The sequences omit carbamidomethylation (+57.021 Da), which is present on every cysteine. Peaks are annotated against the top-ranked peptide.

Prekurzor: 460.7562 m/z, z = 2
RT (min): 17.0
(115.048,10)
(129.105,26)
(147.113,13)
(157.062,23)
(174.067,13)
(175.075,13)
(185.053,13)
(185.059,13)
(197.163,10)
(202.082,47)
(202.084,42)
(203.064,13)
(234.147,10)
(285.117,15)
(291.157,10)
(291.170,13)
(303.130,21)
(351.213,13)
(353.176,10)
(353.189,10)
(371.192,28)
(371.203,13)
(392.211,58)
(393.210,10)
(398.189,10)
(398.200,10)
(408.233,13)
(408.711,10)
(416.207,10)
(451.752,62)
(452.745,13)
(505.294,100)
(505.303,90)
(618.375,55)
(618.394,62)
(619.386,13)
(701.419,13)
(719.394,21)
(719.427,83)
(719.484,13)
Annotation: 147.113 y1 +K, 234.147 y2 +S, 291.170 y3 +G, 392.211 y4 +T, 505.294 y5 +I, 618.375 y6 +I, 719.427 y7 +T, 202.082 b2 +SN, 303.130 b3 +T, 416.207 b4 +I, 129.105 y1-18, 701.419 y7-18, 351.213 y7-18^2, 408.233 y8-18^2, 408.711 y8-17^2, 185.053 b2-17, 285.117 b3-18, 398.200 b4-18, 451.752 precursor-18^2, 393.210 y4 isotope, 619.386 y6 isotope
Best hit: SNTIITGSK - secure
PTMs: none
Molecular formula: C38H69N11O15
Theoretical neutral mass: 919.4975 Da
Mass error: +0.4 ppm
Order not fixed by the main ion series: S1-N2

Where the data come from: Source organism: Vitis vinifera. Sample conditions: material: leaf apoplastic fluid; extract: apoplastic proteins, methanol/ammonium acetate precipitated, in-gel trypsin digest. Cleaved with trypsin. What were the spectra measured on? TripleTOF 6600.